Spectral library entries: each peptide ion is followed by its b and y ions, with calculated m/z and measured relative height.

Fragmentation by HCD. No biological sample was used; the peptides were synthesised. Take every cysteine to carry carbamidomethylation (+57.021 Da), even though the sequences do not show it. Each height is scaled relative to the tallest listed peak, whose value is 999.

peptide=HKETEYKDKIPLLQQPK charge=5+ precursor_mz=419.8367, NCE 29
122.586 23 y2²⁺
147.113 407 y1
244.166 999 y2
248.629 19 b4²⁺
250.645 23 y4²⁺
266.161 174 b2
307.187 65 y5²⁺
313.151 41 b5²⁺
344.498 23 b8³⁺
372.224 120 y3
394.682 60 b6²⁺
395.204 61 b3
412.255 22 y7²⁺
424.891 304 b10³⁺
457.242 923 b11³⁺
458.730 80 b7²⁺
494.937 897 b12³⁺
496.251 20 b4
500.283 575 y4
516.243 130 b8²⁺
532.631 110 b13³⁺
575.317 55 b14³⁺
580.291 155 b9²⁺
613.367 260 y5
625.294 157 b5
636.833 422 b10²⁺
650.355 26 b16³⁺
685.359 81 b11²⁺
741.901 48 b12²⁺
788.357 67 b6
798.443 29 b13²⁺
800.459 34 y13²⁺

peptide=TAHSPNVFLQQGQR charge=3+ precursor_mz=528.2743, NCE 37
175.119 296 y1
304.643 83 b6²⁺
310.151 205 b3
354.177 130 b7²⁺
360.199 414 y3
397.183 480 b4
488.258 606 y4
608.279 575 b6
616.316 999 y5
707.347 621 b7
729.400 922 y6
854.416 250 b8
876.469 310 y7

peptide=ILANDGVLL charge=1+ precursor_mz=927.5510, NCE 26
227.175 171 b2
245.186 60 y2
298.213 98 b3
344.254 19 y3
412.255 139 b4
516.303 25 y5
527.282 302 b5
584.304 154 b6
630.346 127 y6
683.372 999 b7
701.383 209 y7
796.456 381 b8
814.467 43 y8

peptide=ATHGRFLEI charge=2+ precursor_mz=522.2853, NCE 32
132.102 126 y1
173.092 69 b2
262.140 25 b5²⁺
310.151 64 b3
335.675 90 b6²⁺
392.217 97 b7²⁺
436.243 999 y7²⁺
456.738 242 b8²⁺
486.767 166 y8²⁺
523.274 23 b5
670.342 54 b6
677.398 48 y5
734.420 647 y6
783.426 101 b7
871.478 390 y7
912.469 147 b8
972.526 31 y8

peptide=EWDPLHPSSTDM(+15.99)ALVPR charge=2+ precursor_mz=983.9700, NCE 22
272.172 120 y2
371.240 24 y3
431.156 26 b3
641.293 41 b5
663.827 120 y12²⁺
702.397 74 y6
768.896 999 y14²⁺
778.352 485 b6
826.409 141 y15²⁺
875.405 20 b7
918.471 20 y8
919.449 142 y16²⁺
1189.588 636 y11
1265.543 50 b11
1326.647 77 y12
1596.700 22 b14
1695.768 67 b15

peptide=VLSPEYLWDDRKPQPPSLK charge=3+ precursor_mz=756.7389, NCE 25
147.113 68 y1
213.160 477 b2
300.192 216 b3
525.825 40 y9²⁺
541.334 114 y5
583.338 80 y10²⁺
733.891 110 y12²⁺
766.446 52 y7
790.433 89 y13²⁺
871.965 170 y14²⁺
936.486 86 y15²⁺
985.013 701 y16²⁺
1028.529 999 y17²⁺
1050.642 34 y9
1085.071 137 y18²⁺

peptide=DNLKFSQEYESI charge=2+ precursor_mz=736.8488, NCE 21
132.102 121 y1
219.134 999 y2
230.077 183 b2
343.161 160 b3
348.177 180 y3
417.211 5 b7²⁺
471.256 84 b4
481.733 97 b8²⁺
511.240 129 y4
563.264 172 b9²⁺
618.325 97 b5
622.314 26 y10²⁺
627.786 444 b10²⁺
640.282 84 y5
671.302 396 b11²⁺
705.357 108 b6
768.341 49 y6
833.415 136 b7
855.373 31 y7
962.458 399 b8
1002.441 63 y8
1125.521 235 b9
1130.536 65 y9
1243.620 22 y10
1254.564 390 b10
1341.596 35 b11

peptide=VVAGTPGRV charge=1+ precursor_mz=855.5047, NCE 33
199.144 19 b2
327.203 24 b4
428.250 140 b5
428.262 140 y4
738.426 108 b8
756.436 999 y8

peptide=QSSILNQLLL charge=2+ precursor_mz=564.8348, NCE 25
132.102 216 y1
245.186 900 y2
416.214 66 b4
529.298 92 b5
643.341 117 b6
771.400 999 b7
884.484 756 b8

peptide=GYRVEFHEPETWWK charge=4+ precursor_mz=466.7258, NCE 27
147.113 172 y1
189.100 65 b3²⁺
221.092 35 b2
260.139 144 y3²⁺
303.156 73 b5²⁺
310.663 143 y4²⁺
333.192 717 y2
340.163 51 b8³⁺
372.514 34 b9³⁺
377.193 162 b3
423.711 70 y6²⁺
445.219 294 b7²⁺
476.262 57 b4
488.232 45 y7²⁺
496.570 26 y11³⁺
509.741 999 b8²⁺
519.271 675 y3
548.604 189 y12³⁺
556.762 43 y8²⁺
558.267 912 b9²⁺
602.958 48 y13³⁺
605.304 141 b5
620.319 534 y4
622.788 890 b10²⁺
630.296 95 y9²⁺
673.312 147 b11²⁺
752.373 64 b6
846.414 126 y6
889.432 113 b7
1018.474 237 b8

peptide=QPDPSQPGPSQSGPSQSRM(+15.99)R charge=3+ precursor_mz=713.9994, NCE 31
175.119 23 y1
226.119 56 b2
341.146 172 b3
525.230 51 b5
653.289 77 b6
695.828 67 y13²⁺
744.355 999 y14²⁺
808.384 67 y15²⁺
851.900 143 y16²⁺
900.426 711 y17²⁺
957.940 71 y18²⁺

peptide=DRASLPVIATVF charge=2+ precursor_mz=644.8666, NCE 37
166.086 443 y1
265.155 83 y2
320.674 296 b6²⁺
370.208 95 b7²⁺
426.751 170 b8²⁺
462.269 45 b9²⁺
512.793 36 b10²⁺
543.289 142 b5
739.410 999 b7
852.494 191 b8
923.531 96 b9
1024.579 96 b10

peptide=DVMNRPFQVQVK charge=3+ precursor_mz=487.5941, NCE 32
147.113 135 y1
215.103 168 b2
246.181 121 y2
346.143 3 b3
374.240 31 y3
473.308 42 y4
501.298 15 y8²⁺
558.320 267 y9²⁺
608.301 2 b10²⁺
623.840 999 y10²⁺
673.374 8 y11²⁺

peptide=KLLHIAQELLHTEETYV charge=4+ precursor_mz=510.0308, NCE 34
118.086 999 y1
242.186 71 b2
281.150 119 y2
338.729 40 b6²⁺
355.270 62 b3
492.329 480 b4
509.628 102 b13³⁺
552.642 102 b14³⁺
605.413 96 b5
648.893 351 b11²⁺
676.450 52 b6
699.417 83 b12²⁺
763.938 124 b13²⁺
828.459 446 b14²⁺
878.983 106 b15²⁺
1159.720 61 b10